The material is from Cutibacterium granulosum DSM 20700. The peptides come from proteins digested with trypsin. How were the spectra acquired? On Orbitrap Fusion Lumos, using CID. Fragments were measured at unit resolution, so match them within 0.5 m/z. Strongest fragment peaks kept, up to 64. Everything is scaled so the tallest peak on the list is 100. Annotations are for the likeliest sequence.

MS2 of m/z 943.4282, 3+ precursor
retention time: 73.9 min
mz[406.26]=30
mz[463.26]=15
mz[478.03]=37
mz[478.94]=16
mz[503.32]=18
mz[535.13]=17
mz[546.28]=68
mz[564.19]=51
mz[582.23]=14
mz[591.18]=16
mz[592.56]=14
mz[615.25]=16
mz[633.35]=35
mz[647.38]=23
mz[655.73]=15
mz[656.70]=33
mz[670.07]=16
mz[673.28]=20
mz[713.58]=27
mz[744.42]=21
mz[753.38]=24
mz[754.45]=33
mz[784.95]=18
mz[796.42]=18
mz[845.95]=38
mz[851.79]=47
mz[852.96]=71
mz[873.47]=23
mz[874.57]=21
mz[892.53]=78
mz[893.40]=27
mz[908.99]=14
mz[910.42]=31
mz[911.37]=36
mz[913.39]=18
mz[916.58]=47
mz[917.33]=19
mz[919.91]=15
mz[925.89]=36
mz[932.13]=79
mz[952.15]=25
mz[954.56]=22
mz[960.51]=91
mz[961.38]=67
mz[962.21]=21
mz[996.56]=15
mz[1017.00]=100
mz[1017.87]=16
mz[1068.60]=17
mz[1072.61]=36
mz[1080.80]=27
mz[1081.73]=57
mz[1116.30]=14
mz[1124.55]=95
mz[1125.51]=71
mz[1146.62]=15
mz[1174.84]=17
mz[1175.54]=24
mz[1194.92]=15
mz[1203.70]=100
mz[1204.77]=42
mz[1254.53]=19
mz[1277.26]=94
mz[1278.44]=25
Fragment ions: 673.28 = y5, 744.42 = y6, 954.56 = y8, 478.03 = y8(2+), 1068.60 = y9, 713.58 = y12(2+), 916.58 = y15(2+), 1080.80 = y18(2+), 1174.84 = y20(2+), 582.23 = b5, 910.42 = b8, 406.26 = b3-H2O, 463.26 = b4-H2O, 1254.53 = b11-H2O
Best hit: EFFGTSQLSQFMDQNNPLAEMTHR
P(correct): 99%
Other candidates: none in contention
Elemental formula: C122H182N34O40S2
Mass error: -2.3 ppm
Share of listed intensity explained: 15%
Protein match: DNA-directed RNA polymerase subunit beta (rpoB, U1GE03)
Location: 415-438